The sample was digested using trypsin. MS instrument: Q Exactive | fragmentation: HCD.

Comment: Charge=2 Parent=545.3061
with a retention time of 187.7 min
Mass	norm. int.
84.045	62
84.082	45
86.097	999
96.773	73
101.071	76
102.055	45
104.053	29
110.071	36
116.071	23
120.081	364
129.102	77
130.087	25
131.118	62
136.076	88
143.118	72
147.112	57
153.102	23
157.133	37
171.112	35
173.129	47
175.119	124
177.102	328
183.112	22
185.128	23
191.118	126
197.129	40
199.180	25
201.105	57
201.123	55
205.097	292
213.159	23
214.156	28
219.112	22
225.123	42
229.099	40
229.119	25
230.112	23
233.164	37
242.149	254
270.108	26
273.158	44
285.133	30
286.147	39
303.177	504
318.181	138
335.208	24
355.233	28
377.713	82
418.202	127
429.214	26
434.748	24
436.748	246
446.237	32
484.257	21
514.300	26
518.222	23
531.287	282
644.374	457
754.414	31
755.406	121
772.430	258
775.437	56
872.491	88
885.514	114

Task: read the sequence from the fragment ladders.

Charge 2+ and m/z 545.3061 put the neutral mass of the precursor at 1088.598 Da.

y series, C-terminal residue first, counted from water plus a proton (19.018):
y1 175.119: +156.101 = R
y2 303.177: +128.058 = Q
y3 418.202: +115.025 = D
y4 531.287: +113.085 = L/I
y5 644.374: +113.087 = L/I
y6 772.430: +128.056 = Q
y7 885.514: +113.084 = L/I
From the last y ion to the intact peptide (MH+): 204.09 = perhaps F + G (order unknown)

For the b series, read from the N-terminus and start from a proton (1.007):
b2 205.097: +204.090 = perhaps F + G (order unknown)
b3 318.181: +113.084 = L/I
b4 446.237: +128.056 = Q

Combined: {204.090}LQLLDQR. These steps give only the mass of each gap. Leu and Ile weigh the same, so both are written L.

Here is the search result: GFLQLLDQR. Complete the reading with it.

204.090: GF, 204.090 by calculation
Whole peptide: calculated 1088.598 Da, measured 1088.598.

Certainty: almost certain, 99%
Fragment ions: 86.097 imm L/I, 303.177 y2, 644.374 y5, 120.081 imm F, 177.102 a2, 205.097 b2, 531.287 y4, 772.430 y6, 242.149 internal LQ, 318.181 b3, 418.202 y3, 175.119 y1, 755.406 y6-NH3, 885.514 y7, 377.713 y6-H2O^2, 101.071 imm Q, 84.045 imm Q-NH3, 201.123 internal LD-CO, 446.237 b4, 754.414 y6-H2O, 355.233 internal LQL, 214.156 internal LQ-CO, 429.214 b4-NH3, 229.119 internal LD, 434.748 y7-NH3^2